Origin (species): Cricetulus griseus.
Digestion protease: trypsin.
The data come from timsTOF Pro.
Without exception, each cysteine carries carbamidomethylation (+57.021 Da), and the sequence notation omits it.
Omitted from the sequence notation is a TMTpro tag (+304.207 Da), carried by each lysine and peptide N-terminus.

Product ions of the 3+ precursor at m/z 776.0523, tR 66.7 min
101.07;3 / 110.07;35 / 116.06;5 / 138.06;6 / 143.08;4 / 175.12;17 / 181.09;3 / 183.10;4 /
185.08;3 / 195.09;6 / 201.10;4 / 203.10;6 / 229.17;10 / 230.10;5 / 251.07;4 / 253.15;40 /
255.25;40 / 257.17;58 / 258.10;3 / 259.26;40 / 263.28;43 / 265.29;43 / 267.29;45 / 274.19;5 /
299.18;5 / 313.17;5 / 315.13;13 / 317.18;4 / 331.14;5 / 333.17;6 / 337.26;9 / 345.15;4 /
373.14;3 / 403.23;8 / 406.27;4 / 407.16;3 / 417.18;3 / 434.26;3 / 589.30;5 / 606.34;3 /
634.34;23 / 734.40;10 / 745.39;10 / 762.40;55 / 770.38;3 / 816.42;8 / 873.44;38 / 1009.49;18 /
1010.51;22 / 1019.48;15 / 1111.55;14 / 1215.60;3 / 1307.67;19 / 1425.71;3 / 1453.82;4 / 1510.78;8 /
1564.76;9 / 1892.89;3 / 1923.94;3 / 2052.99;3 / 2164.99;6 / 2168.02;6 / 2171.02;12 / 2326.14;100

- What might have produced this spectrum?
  {"EAEQPCPVTHGAGVADEVR": "almost certain"}

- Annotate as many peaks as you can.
  parent at 2326.14 | b4 at 762.40 | y9 at 873.44 | imm H at 110.07 | b3 at 634.34 | y10 at 1010.51 | y13 at 1307.67 | y1 at 175.12 | b6 at 1019.48 | y11 at 1111.55 | a4 at 734.40 | y7 at 745.39 | y15 at 1564.76 | y8 at 816.42 | y3 at 403.23 | y5 at 589.30 | y2 at 274.19 | b1 at 434.26 | y18 at 1892.89 | imm Q at 101.07 | b8 at 1215.60 | b16 at 1923.94 | parent-NH3^3 at 770.38 | b17 at 2052.99 | a3 at 606.34

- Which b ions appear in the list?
  b1, b3, b4, b6, b8, b16 and b17.